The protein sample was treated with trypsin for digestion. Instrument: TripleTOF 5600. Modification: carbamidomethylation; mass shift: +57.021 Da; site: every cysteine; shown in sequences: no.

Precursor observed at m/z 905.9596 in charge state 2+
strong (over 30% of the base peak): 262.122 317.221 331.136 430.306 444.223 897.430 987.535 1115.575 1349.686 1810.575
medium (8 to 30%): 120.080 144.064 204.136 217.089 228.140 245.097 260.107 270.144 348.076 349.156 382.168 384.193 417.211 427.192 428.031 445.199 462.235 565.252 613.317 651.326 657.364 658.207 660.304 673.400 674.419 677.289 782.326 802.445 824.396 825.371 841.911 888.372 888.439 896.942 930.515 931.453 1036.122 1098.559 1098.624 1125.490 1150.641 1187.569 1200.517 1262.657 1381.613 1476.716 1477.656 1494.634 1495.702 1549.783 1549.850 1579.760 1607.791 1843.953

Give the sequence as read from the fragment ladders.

Precursor record: m/z 905.9596 | charge 2+ | neutral mass 1809.905 Da.

For the y series, read from the C-terminus and start from water plus a proton (19.018):
y2 204.136: +185.118 = a gap consistent with G + K
y3 317.221: +113.085 = L/I
y4 430.306: +113.085 = L/I
y6 673.400: +243.094 = a gap consistent with D + Q, or E + N, or G + W
y7 802.445: +129.045 = E
y8 930.515: +128.070 = Q
y9 987.535: +57.020 = G
y10 1115.575: +128.040 = Q
y11 1262.657: +147.082 = F
y12 1349.686: +87.029 = S
y14 1549.783: +200.097 = a gap consistent with A + E, or L/I + S, or T + V
From the last y ion up to MH+: 261.13 = a gap consistent with F + N

b ladder, starting at 1.007 for a proton, read from the N-terminus:
b2 262.122: +261.115 = a gap consistent with F + N
b3 349.156: +87.034 = S
b4 462.235: +113.079 = L/I
b(n) 824.396: +362.161 = a gap of unknown composition
b(n) 1381.613: +557.217 = a gap of unknown composition
b(n) 1607.791: +226.178 = a mass that would fit L/I + L/I
Mass difference, last b ion to MH+ minus H2O: 185.11 = a gap consistent with G + K

That gives <261.115>SLSFQGQE<243.094>LL<185.118>; these steps do not settle the rest. L = Leu or Ile.

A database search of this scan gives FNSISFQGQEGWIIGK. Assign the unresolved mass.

261.115 = FN (calculated 261.111)
243.094 = GW (calculated 243.101)
185.118 = GK (calculated 185.116)
The whole peptide comes to 1809.905 Da, against 1809.905 measured.

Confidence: confident
Peak labels: Imm-F = 120.080; y2 = 204.136; b2 = 262.122; y3 = 317.221; b3-H2O = 331.136; b3 = 349.156; y4 = 430.306; b4-H2O = 444.223; b4-NH3 = 445.199; b4 = 462.235; y6 = 673.400; y7 = 802.445; b7 = 824.396; precursor-H2O++ = 896.942; precursor-NH3++ = 897.430; y8 = 930.515; y9 = 987.535; y10-NH3 = 1098.559; y10 = 1115.575; y11 = 1262.657; y12 = 1349.686; b12 = 1381.613; b13-H2O = 1476.716; b13-NH3 = 1477.656; y14 = 1549.783; b14 = 1607.791